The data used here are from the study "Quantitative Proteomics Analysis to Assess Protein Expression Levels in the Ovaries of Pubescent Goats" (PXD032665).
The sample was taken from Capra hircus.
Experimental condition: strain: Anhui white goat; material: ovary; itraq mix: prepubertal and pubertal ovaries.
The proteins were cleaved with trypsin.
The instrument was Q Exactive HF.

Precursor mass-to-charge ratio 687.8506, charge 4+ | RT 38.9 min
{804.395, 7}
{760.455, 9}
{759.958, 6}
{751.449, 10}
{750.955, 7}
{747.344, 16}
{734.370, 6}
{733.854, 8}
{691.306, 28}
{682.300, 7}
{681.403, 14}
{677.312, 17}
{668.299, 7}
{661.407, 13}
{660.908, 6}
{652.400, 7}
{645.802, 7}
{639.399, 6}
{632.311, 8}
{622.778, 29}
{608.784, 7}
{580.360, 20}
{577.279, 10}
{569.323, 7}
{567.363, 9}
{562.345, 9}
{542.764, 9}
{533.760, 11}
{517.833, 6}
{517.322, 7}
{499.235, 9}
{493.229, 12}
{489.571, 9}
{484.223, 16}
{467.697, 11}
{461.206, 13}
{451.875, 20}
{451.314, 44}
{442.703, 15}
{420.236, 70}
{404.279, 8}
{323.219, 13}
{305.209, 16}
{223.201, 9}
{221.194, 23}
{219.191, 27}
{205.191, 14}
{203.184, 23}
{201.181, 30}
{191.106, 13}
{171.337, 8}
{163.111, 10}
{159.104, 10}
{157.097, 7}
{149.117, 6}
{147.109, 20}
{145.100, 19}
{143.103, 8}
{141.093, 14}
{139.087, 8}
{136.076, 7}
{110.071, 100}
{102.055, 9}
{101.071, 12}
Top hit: (+304.21)-DPDDHTVC(+57.02)HLLFANQTEK(+304.21) 99%
Modifications: an iTRAQ 8-plex tag on the N-terminus, carbamidomethylation on C8 and an iTRAQ 8-plex tag on K18
Elemental formula: C105[13C]14H186N32[15N]2O38S
Mass error: -2.4 ppm
Share of listed intensity explained: 47%
Bonds covered: 12 of 17
Observed mass: 2747.373 Da
Residues whose order the peaks leave open: P2-D3, F12-Q15
Peaks accounted for:
y1 451.314
y2 580.360
y3 681.403
b1 420.236
b3 632.311
b4 747.344
b5++ 442.703
b6++ 493.229
b7++ 542.764
b8++ 622.778
b9++ 691.306
b9+++ 461.206
b11++ 804.395
y2-H2O 562.345
b6-H2O++ 484.223
b7-H2O++ 533.760
b9-H2O++ 682.300
immonium Q 101.071
immonium E 102.055
immonium H 110.071